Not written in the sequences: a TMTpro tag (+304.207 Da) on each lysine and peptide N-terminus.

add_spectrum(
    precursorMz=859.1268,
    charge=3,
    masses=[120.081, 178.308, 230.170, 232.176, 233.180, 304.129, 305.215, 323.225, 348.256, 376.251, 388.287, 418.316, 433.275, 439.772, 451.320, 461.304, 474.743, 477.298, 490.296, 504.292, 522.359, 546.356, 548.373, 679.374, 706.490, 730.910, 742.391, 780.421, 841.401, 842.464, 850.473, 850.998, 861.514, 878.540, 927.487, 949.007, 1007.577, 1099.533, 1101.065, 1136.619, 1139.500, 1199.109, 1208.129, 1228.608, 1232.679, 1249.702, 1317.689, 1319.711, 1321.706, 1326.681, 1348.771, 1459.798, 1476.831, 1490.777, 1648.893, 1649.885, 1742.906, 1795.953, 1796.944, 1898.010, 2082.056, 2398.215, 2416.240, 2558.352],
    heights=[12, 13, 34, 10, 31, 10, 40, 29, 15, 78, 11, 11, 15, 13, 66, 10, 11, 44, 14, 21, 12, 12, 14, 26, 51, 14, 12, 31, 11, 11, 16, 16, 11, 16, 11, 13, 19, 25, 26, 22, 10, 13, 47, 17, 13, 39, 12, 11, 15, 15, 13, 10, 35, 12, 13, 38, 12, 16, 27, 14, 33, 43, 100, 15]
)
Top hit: ATW(ox)TFGDQVLEEGDRVK
Reliability: probable
Also possible: none
Elemental formula: C102[13C]14H181N25[15N]4O36
Calculated monoisotopic mass: 2574.3575 Da
Mass error: +0.4 ppm
Matched intensity: 51%
Bonds covered: 13 of 16
Measured neutral mass: 2574.359 Da
Ion assignments: 451.320 [y1], 706.490 [y3], 878.540 [y5], 439.772 [y5^2], 1007.577 [y6], 504.292 [y6^2], 1136.619 [y7], 1249.702 [y8], 1348.771 [y9], 1476.831 [y10], 1648.893 [y12], 1795.953 [y13], 949.007 [y14^2], 376.251 [b1], 477.298 [b2], 679.374 [b3], 780.421 [b4], 927.487 [b5], 1099.533 [b7], 1326.681 [b9], 861.514 [y5-NH3], 1232.679 [y8-NH3], 1459.798 [y10-NH3], 2082.056 [y15-NH3], 348.256 [a1], 304.129 [int TW(ox)], 120.081 [immonium F], 305.215 [tag ion], 1796.944 [y13 isotope]

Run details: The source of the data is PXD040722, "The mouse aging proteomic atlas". Sample species: Mus musculus. Sample details: strain: C57BL/6J; genotype: wild type; mixed in run: ages 6, 15, 24 and 30 months. Digestion was done with trypsin. The mass spectrometer was Orbitrap Fusion Lumos.